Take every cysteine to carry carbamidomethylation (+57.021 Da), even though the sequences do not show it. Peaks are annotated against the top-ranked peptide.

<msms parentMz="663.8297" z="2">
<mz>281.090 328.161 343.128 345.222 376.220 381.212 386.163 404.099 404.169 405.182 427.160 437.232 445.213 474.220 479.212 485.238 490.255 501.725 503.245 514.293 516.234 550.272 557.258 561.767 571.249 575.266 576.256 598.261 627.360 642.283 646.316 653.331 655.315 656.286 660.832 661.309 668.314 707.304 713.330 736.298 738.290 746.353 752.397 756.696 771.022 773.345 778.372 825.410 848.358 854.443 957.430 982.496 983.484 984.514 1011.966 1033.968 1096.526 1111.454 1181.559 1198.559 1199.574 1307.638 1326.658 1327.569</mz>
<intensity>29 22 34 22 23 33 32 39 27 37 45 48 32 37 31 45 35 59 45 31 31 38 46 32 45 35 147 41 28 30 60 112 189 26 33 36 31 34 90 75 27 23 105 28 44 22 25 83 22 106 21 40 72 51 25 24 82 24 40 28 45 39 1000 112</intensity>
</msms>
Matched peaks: 490.255: y4; 653.331: y5; 752.397: y6; 982.496: y8; 1198.559: y10; 474.220: b4; 575.266: b5; 557.258: b5-H2O; 655.315: precursor-NH3++; 1326.658: precursor
Leading candidate: KDTETVYSEVR, probability 99%
Theoretical neutral mass: 1325.6463 Da
Share of listed intensity explained: 41%
Bond coverage: 6 of 10
Protein: Platelet endothelial cell adhesion molecule (PECAM1, P16284)
Location: 707-717
Residues the ladder does not order: D2-T3, S8-R11

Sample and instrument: The sample was taken from Homo sapiens. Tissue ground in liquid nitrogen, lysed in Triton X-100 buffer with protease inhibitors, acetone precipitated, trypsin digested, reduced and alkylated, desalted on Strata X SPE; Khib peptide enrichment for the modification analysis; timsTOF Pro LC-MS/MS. The protein sample was treated with trypsin for digestion. The mass spectrometer used for acquisition was timsTOF Pro. Peaks come from MaxQuant's processed lists, in which most multiply charged fragments are given as 1+.